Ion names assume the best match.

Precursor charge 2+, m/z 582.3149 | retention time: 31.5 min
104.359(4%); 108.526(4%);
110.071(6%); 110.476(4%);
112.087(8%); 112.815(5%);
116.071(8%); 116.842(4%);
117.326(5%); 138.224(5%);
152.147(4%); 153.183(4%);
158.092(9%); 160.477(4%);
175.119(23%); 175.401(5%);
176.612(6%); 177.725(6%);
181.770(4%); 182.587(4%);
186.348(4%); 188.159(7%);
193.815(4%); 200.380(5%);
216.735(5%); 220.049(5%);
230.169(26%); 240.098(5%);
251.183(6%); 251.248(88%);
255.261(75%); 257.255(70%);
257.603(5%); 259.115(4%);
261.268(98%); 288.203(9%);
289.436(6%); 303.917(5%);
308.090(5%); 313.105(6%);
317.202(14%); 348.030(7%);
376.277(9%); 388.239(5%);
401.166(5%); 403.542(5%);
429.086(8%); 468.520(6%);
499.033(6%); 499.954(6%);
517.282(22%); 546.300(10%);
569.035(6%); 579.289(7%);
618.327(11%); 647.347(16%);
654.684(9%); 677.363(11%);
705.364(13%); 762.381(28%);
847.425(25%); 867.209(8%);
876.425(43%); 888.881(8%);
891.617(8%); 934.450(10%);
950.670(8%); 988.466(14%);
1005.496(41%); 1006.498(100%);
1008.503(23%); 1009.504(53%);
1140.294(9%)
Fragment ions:
112.087 R-NH3 immonium
158.092 y(1)-NH3
175.119 y(1)
230.169 intact tag
288.203 y(2)
317.202 b(1)
388.239 b(2)
517.282 b(3)
546.300 y(5)
618.327 b(4)
647.347 y(6)
677.363 a(5)
705.364 b(5)
762.381 b(6)
847.425 y(8)
876.425 b(7)
Call: [+229.1629]-SAETSGNIR
Confidence: confident, 99%
Mods: a TMT 6/10/11-plex tag on the N-terminus
Molecular formula: C44[13C]4H83N14[15N]O18
Precursor error: +0.6 ppm
Share of listed intensity explained: 25%
Bond coverage: 8 of 8
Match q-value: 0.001
From protein: THD domain-containing protein (MGAL_10B082338, A0A8B6FWS3)
Location: 127-135
Taxon: Mytilus galloprovincialis
Order taken from the database: none

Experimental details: Sampled organism(s): Mytilus galloprovincialis. Sample details: run type: fraction series; material: gills; mixed conditions: control, solvent control (acetone) and TDCPP 10 µg/L at 7 and 28 days; extract: high pH reversed-phase peptide fraction; fraction: fraction 1. Proteins were digested with trypsin. MS used: LTQ Orbitrap Elite.